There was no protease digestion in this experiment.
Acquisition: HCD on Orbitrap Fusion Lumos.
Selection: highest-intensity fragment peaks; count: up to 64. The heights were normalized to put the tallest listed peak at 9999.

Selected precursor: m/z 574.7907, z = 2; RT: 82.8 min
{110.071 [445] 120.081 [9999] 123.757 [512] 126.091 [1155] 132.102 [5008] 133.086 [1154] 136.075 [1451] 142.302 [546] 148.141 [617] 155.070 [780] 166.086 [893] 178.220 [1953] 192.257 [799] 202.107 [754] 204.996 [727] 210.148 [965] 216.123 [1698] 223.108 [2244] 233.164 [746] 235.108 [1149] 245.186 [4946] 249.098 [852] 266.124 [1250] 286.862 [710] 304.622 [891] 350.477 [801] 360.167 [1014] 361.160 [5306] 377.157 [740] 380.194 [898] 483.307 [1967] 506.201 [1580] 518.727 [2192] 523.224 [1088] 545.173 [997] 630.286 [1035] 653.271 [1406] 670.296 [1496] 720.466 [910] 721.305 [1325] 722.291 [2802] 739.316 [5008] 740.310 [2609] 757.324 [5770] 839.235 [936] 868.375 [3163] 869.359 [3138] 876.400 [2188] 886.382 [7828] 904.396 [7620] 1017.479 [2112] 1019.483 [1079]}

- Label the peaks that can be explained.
  110.071 immonium H; 120.081 immonium F; 132.102 y1; 235.108 internal FS; 245.186 y2; 249.098 b2-NH3; 266.124 b2; 377.157 b3-NH3; 506.201 b4-NH3; 523.224 b4; 653.271 b5-NH3; 670.296 b5; 739.316 b6-H2O; 757.324 b6; 876.400 a7; 886.382 b7-H2O; 904.396 b7; 1017.479 b8

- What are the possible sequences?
  QHQEFSFLL
How sure: almost certain, 99%

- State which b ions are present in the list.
  b2, b4, b5, b6, b7 and b8.

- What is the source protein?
  Protein MON2 homolog (MON2, Q7Z3U7), residues 263 to 271.

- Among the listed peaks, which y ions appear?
  y1 and y2.